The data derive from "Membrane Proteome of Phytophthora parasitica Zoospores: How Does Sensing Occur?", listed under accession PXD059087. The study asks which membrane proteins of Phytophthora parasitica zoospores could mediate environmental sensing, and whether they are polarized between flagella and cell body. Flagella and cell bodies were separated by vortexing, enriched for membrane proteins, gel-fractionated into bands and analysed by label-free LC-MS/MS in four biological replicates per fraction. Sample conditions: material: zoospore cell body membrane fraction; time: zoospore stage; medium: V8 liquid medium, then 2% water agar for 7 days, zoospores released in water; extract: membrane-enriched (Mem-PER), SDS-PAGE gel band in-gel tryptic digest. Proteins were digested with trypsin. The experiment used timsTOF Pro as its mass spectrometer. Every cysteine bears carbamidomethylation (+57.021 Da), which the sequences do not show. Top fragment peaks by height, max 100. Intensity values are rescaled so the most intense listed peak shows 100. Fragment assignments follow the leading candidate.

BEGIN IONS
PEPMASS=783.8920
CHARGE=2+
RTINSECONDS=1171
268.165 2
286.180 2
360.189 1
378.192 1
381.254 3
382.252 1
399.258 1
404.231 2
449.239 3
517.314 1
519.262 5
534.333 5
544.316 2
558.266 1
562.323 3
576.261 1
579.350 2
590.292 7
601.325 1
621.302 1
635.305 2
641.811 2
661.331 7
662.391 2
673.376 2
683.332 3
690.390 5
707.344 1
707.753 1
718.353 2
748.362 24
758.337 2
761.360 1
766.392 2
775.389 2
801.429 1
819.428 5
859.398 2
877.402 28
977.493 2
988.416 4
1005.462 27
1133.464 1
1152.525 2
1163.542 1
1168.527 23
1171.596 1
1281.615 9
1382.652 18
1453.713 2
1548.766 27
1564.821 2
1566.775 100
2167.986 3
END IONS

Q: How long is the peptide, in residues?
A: It has 15 residues.

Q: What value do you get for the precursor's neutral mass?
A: Neutral mass = 2 × (m/z − 1.00728) = 1565.769 Da.

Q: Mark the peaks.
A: 404.231 y4; 519.262 y5 +D; 590.292 y6 +A; 661.331 y7 +A; 748.362 y8 +S; 877.402 y9 +E; 1005.462 y10 +Q; 1168.527 y11 +Y; 1281.615 y12 +L; 1382.652 y13 +T; 1453.713 y14 +A; 286.180 b3 +LAT; 399.258 b4 +L; 562.323 b5 +Y; 690.390 b6 +Q; 819.428 b7 +E; 977.493 b9 +SA; 1163.542 b11 +AD; 859.398 y9-H2O; 988.416 y10-NH3; 576.261 y11-NH3++; 718.353 y14-H2O++; 268.165 b3-H2O; 381.254 b4-H2O; 544.316 b5-H2O; 801.429 b7-H2O; 534.333 a5; 662.391 a6; 775.389 precursor-NH3++; 1566.775 precursor; 449.239 int. ATLY

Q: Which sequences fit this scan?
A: LATLYQESAADASAR (confident, 99%)

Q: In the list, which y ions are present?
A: y4, y5, y6, y7, y8, y9, y10, y11, y12, y13 and y14.

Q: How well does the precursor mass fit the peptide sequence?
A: Calc. m/z 783.8916, error +0.6 ppm.

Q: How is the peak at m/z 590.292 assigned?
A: It is y6 at m/z 590.292: the last 6 residues (ADASAR), charge 1+.

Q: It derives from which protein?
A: Uncharacterized protein (L917_21068, W2JYX5), residues 252 to 266 (other genes whose proteins hold it: 4).